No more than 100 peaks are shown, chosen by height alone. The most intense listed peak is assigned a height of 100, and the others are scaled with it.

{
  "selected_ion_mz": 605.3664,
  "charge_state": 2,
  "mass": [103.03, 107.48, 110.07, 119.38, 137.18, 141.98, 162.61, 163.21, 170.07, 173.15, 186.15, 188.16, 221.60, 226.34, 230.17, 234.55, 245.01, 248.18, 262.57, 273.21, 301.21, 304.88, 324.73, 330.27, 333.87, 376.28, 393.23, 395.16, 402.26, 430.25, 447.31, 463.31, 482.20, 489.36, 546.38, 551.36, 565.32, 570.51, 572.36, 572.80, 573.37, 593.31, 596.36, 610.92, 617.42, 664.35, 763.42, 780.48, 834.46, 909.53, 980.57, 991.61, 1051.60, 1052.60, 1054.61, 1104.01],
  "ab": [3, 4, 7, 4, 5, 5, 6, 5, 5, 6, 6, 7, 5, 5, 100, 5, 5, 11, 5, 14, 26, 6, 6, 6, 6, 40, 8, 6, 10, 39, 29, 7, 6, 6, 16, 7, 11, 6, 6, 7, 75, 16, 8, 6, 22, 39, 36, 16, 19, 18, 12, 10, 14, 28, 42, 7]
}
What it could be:
1. (tmt)-AEYAVAK(tmt) (prob. 0.99)
Calculated mass: 1208.7171 Da
Error: +1.0 ppm
Share of listed intensity explained: 55%
Backbone bonds with an ion: 6 of 6
Fragment assignments: 230.17 tag ion, 273.21 a1, 301.21 b1, 376.28 y1, 402.26 a2, 430.25 b2, 447.31 y2, 546.38 y3, 565.32 a3, 593.31 b3, 596.36 precursor-H2O^2+, 617.42 y4, 664.35 b4, 763.42 b5, 780.48 y5, 834.46 b6, 909.53 y6

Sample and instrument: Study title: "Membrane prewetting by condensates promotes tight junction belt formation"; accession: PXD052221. Species of origin: Canis lupus familiaris. Sample conditions: strain: MDCK-II. Protease for the digest: trypsin. MS instrument: Orbitrap Fusion Lumos.